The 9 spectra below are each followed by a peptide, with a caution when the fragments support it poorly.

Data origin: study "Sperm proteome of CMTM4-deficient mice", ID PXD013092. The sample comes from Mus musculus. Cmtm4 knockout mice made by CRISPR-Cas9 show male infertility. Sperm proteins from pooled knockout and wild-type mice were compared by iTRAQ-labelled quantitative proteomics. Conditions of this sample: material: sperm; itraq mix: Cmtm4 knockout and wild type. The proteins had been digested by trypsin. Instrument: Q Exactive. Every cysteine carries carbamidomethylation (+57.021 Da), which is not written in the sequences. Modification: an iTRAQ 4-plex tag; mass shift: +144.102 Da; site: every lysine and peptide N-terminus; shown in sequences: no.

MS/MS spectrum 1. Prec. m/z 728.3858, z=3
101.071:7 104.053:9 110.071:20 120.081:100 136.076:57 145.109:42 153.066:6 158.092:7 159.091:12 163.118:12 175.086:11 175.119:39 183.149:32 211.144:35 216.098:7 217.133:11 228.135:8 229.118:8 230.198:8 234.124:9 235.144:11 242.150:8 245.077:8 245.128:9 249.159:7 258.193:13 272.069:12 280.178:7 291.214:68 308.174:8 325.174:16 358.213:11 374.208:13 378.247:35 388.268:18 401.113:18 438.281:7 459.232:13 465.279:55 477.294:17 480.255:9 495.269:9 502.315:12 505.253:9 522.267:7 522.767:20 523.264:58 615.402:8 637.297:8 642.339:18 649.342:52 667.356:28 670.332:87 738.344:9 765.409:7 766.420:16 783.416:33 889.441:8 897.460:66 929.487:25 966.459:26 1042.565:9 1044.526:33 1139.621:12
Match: YSQFINFPIYVW[+15.9949]SSK [fairly confident]
PTMs: oxidation on W12
Protein: Endoplasmin (Hsp90b1, P08113)
Measured neutral mass: 2182.136 Da
Order not fixed by the main ion series: S2-Q3
Labelled peaks: 291.214 y1, 378.247 y2, 465.279 y3, 667.356 y4, 766.420 y5, 929.487 y6, 1042.565 y7, 1139.621 y8, 308.174 b1, 523.264 b3, 670.332 b4, 783.416 b5, 897.460 b6, 1044.526 b7, 649.342 y4-H2O, 325.174 y4-H2O++, 505.253 b3-H2O, 765.409 b5-H2O, 280.178 a1, 495.269 a3, 642.339 a4, 183.149 internal PI-CO, 211.144 internal PI, 216.098 internal SQ, 217.133 internal FP-CO, 228.135 internal IN, 245.128 internal FP, 358.213 internal FPI, 374.208 internal PIY, 101.071 imm(Q), 120.081 imm(F), 136.076 imm(Y), 159.091 imm(W), 145.109 whole tag

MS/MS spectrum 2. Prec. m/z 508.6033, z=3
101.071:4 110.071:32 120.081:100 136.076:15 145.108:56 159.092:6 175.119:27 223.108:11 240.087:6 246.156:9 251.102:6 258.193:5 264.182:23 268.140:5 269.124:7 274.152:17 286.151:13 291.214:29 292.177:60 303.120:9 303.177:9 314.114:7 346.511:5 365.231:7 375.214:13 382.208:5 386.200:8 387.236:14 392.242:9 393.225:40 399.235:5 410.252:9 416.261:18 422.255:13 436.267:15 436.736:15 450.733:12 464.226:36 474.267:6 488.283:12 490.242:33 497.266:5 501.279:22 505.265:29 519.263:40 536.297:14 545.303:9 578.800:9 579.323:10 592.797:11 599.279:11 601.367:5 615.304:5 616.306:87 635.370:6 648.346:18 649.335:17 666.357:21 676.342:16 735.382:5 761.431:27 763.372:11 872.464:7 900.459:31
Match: ELNDFIS[-18.0106]YLQR [leaning]
Measured neutral mass: 1522.788 Da
Labelled peaks: 175.119 y1, 303.177 y2, 416.261 y3, 579.323 y4, 648.346 y5, 761.431 y6, 274.152 b1, 387.236 b2, 501.279 b3, 616.306 b4, 763.372 b5, 286.151 y2-NH3, 399.235 y3-NH3, 599.279 b4-NH3, 246.156 a1, 735.382 a5, 101.071 imm(Q), 120.081 imm(F), 136.076 imm(Y), 145.108 whole tag

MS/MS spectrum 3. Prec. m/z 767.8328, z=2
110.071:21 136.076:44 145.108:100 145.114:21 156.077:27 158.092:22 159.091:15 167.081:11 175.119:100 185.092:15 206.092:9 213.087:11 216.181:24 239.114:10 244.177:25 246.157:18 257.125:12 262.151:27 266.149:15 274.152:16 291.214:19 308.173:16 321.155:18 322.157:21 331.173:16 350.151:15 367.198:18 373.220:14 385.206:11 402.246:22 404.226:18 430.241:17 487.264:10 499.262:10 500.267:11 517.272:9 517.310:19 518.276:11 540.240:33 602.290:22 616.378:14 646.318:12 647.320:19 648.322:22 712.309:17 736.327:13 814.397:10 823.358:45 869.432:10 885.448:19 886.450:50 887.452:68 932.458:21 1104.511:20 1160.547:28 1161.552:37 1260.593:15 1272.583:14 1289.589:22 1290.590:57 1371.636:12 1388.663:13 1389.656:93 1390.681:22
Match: YTMGDAPDYDRS [tentative]
Measured neutral mass: 1533.651 Da
Labelled peaks: 262.151 y2, 540.240 y4, 823.358 y7, 308.173 b1, 712.309 b5, 136.076 imm(Y), 145.108 whole tag

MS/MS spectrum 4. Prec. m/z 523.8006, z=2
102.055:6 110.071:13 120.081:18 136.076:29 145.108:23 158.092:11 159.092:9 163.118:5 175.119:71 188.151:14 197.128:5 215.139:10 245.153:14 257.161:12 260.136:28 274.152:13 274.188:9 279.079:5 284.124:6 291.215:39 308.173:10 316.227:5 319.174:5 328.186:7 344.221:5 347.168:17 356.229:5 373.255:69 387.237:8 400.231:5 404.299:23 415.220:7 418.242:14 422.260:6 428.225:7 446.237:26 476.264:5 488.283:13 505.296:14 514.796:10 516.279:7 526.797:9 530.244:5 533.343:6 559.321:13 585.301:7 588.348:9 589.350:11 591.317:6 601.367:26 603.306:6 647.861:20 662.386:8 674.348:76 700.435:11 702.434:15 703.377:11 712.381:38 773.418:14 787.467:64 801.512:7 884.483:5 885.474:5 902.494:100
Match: DSVLDVVR [confident]
PTMs: only the fixed ones
Measured neutral mass: 1045.587 Da
Order not fixed by the main ion series: none
Labelled peaks: 175.119 y1, 274.188 y2, 373.255 y3, 488.283 y4, 601.367 y5, 700.435 y6, 787.467 y7, 260.136 b1, 347.168 b2, 446.237 b3, 559.321 b4, 674.348 b5, 773.418 b6, 158.092 y1-NH3, 257.161 y2-NH3, 356.229 y3-NH3, 428.225 b3-H2O, 319.174 a2, 418.242 a3, 514.796 precursor-H2O++, 328.186 internal VLD, 415.220 internal SVLD, 145.108 whole tag

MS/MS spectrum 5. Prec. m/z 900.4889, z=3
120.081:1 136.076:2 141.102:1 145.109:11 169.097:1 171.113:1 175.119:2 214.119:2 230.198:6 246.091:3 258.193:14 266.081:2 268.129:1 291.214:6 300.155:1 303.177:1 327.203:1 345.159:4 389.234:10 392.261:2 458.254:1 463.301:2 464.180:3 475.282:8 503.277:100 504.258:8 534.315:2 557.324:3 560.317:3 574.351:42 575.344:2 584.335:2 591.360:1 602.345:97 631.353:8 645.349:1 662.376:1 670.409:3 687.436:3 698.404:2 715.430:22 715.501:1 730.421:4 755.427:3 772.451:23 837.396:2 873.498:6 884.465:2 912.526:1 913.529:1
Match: TVTNAVVTVPAYFNDSQRQATK via the M+1 peak [fairly confident]
PTMs: only the fixed ones
Protein: Heat shock cognate 71 kDa protein (Hspa8, P63017)
Measured neutral mass: 2698.445 Da (M+1 peak)
Order not fixed by the main ion series: T1-N4, V7-R18
Labelled peaks: 291.214 y1, 392.261 y2, 463.301 y3, 591.360 y4, 560.317 b4, 631.353 b5, 730.421 b6, 912.526 b8-H2O, 120.081 imm(F), 136.076 imm(Y), 145.109 whole tag, 913.529 b8-H2O iso1

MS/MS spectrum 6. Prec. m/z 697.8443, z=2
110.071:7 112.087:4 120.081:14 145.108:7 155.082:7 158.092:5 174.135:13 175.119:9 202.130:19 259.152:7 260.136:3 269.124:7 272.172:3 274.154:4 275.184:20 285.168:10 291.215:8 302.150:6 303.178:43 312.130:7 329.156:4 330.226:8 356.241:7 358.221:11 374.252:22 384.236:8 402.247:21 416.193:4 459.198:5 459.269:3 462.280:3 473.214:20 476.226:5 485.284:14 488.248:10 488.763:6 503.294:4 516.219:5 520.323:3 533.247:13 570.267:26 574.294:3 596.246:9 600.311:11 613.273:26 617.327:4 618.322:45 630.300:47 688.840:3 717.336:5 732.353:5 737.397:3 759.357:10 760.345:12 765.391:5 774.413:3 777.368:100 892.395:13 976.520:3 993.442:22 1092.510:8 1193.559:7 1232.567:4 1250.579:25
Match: GTVTDFPGFD[-18.0106]GR [fairly confident]
PTMs: dehydration on D10
Protein: Annexin A5 (Anxa5, P48036)
Measured neutral mass: 1393.674 Da
Order not fixed by the main ion series: D10-G11
Labelled peaks: 175.119 y1, 329.156 y3, 476.226 y4, 533.247 y5, 630.300 y6, 777.368 y7, 892.395 y8, 993.442 y9, 1092.510 y10, 1193.559 y11, 202.130 b1, 303.178 b2, 402.247 b3, 503.294 b4, 618.322 b5, 765.391 b6, 158.092 y1-NH3, 312.130 y3-NH3, 459.198 y4-NH3, 516.219 y5-NH3, 613.273 y6-NH3, 759.357 y7-H2O, 760.345 y7-NH3, 285.168 b2-H2O, 384.236 b3-H2O, 485.284 b4-H2O, 600.311 b5-H2O, 174.135 a1, 275.184 a2, 374.252 a3, 737.397 a6, 688.840 precursor-H2O++, 155.082 internal PG, 302.150 internal FPG, 112.087 imm(R-NH3), 120.081 imm(F), 145.108 whole tag

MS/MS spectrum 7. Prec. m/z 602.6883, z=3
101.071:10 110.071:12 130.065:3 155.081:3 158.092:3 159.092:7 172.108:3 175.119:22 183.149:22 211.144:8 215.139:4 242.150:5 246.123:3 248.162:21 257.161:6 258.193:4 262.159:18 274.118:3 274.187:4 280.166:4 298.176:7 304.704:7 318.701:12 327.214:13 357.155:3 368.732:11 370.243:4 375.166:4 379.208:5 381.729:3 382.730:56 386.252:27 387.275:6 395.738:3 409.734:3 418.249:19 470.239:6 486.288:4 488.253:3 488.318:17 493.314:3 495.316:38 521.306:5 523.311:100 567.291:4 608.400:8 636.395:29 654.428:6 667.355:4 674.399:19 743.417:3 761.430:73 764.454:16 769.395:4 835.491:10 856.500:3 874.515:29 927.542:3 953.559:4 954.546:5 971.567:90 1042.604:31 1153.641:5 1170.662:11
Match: LQHIQAPLSWTLVR [confident]
PTMs: only the fixed ones
Protein: Methyltransferase like 7A1 (Tmt1a, Q8C6B0)
Measured neutral mass: 1805.043 Da
Order not fixed by the main ion series: none
Labelled peaks: 175.119 y1, 274.187 y2, 387.275 y3, 488.318 y4, 674.399 y5, 761.430 y6, 874.515 y7, 971.567 y8, 486.288 y8++, 1042.604 y9, 1170.662 y10, 258.193 b1, 386.252 b2, 523.311 b3, 262.159 b3++, 636.395 b4, 318.701 b4++, 764.454 b5, 382.730 b5++, 835.491 b6, 418.249 b6++, 158.092 y1-NH3, 257.161 y2-NH3, 370.243 y3-NH3, 743.417 y6-H2O, 856.500 y7-H2O, 953.559 y8-H2O, 954.546 y8-NH3, 1153.641 y10-NH3, 409.734 b6-NH3++, 495.316 a3, 608.400 a4, 183.149 internal PL-CO, 211.144 internal PL, 215.139 internal TL, 242.150 internal IQ, 246.123 internal SW-CO, 274.118 internal SW, 280.166 internal PLS-H2O, 298.176 internal PLS, 357.155 internal SWT-H2O, 375.166 internal SWT, 379.208 internal QHI, 488.253 internal LSWT, 101.071 imm(Q), 110.071 imm(H), 159.092 imm(W)

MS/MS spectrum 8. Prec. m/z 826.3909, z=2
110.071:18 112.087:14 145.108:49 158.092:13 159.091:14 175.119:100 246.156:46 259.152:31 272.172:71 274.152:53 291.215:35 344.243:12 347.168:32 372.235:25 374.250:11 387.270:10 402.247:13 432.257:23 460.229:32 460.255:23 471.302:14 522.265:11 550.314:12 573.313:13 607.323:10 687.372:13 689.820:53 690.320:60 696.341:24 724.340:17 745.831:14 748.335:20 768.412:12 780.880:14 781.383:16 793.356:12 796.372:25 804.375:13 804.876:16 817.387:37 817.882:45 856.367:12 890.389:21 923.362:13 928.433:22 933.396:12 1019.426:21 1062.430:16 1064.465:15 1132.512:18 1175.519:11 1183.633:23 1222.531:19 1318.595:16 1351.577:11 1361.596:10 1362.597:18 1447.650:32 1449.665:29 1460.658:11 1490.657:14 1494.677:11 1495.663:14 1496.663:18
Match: EWIECAHGIGGTR + a sodium ion in place of a proton (+21.982 Da) (site open) [fairly confident]
Protein: NADH dehydrogenase [ubiquinone] iron-sulfur protein 5 (Ndufs5, Q99LY9)
Measured neutral mass: 1650.767 Da
Labelled peaks: 175.119 y1, 768.412 y8, 928.433 y9, 689.820 y12++, 274.152 b1, 460.229 b2, 573.313 b3, 724.340 b4, 158.092 y1-NH3, 1062.430 y10-NH3, 1175.519 y11-NH3, 1361.596 y12-NH3, 246.156 a1, 696.341 a4, 817.387 precursor-H2O++, 817.882 precursor-NH3++, 110.071 imm(H), 112.087 imm(R-NH3), 159.091 imm(W), 145.108 whole tag, 690.320 y12++ iso1

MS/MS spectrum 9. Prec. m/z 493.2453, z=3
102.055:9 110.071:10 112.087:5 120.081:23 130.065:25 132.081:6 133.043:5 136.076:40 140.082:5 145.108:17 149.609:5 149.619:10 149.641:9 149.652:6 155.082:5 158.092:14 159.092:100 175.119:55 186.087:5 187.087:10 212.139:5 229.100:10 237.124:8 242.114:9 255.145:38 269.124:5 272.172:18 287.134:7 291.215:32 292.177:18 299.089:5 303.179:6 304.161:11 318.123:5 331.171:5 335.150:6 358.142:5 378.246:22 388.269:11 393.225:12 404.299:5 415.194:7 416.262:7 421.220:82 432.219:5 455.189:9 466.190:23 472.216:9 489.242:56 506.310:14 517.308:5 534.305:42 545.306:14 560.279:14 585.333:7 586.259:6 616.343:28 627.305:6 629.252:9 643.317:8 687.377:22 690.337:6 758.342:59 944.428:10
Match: FEIWDT[-18.0106]AGQER [leaning] / FEIWD[-18.0106]TAGQER [doubtful]
Too few site-determining ions to place the modification firmly.
Measured neutral mass: 1476.714 Da
Labelled peaks (first sequence): 175.119 y1, 304.161 y2, 432.219 y3, 489.242 y4, 560.279 y5, 643.317 y6, 758.342 y7, 944.428 y8, 292.177 b1, 421.220 b2, 534.305 b3, 158.092 y1-NH3, 287.134 y2-NH3, 415.194 y3-NH3, 472.216 y4-NH3, 393.225 a2, 506.310 a3, 155.082 internal T[-18.0106]A, 186.087 internal GQ, 102.055 imm(E), 112.087 imm(R-NH3), 120.081 imm(F), 159.092 imm(W), 145.108 whole tag